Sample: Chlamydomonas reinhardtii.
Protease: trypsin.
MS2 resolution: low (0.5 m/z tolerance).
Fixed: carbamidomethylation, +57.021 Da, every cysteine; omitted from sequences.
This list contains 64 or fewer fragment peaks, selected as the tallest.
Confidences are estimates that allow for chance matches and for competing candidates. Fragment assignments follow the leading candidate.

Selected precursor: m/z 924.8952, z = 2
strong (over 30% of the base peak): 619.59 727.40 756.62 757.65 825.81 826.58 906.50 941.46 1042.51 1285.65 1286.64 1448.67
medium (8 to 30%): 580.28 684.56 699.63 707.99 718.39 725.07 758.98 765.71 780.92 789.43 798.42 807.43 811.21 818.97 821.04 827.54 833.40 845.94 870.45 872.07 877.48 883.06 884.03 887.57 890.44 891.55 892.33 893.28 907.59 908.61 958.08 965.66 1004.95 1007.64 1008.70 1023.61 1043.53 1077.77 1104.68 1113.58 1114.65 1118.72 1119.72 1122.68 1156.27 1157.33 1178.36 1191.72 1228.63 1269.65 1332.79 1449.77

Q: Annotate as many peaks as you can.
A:
| m/z | ion |
|---|---|
| 580.28 | y5 |
| 718.39 | b7-H2O |
| 725.07 | y13²⁺ |
| 727.40 | y6 |
| 789.43 | b8-H2O or y14²⁺ |
| 807.43 | b8 |
| 845.94 | y15²⁺ |
| 890.44 | b9-H2O |
| 891.55 | b9-H2O isotope |
| 941.46 | y8 |
| 1023.61 | b10 |
| 1042.51 | y9 |
| 1043.53 | y9 isotope |
| 1113.58 | y10 |
| 1114.65 | y10 isotope |
| 1122.68 | b11 |
| 1228.63 | y11 |
| 1269.65 | b12 |
| 1285.65 | y12 |
| 1286.64 | y12 isotope |
| 1448.67 | y13 |
| 1449.77 | y13 isotope |

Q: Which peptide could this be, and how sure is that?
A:
* GTLEYGDATDVM[Oxidation]GDFNK (99%)

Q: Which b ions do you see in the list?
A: b8, b10, b11 and b12.

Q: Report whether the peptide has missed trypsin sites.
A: No.

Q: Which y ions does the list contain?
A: y5, y6, y8, y9, y10, y11, y12, y13 and y15.

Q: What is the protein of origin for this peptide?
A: Autolysin (P31178), residues 410 to 426; number of other genes with the same peptide: 2.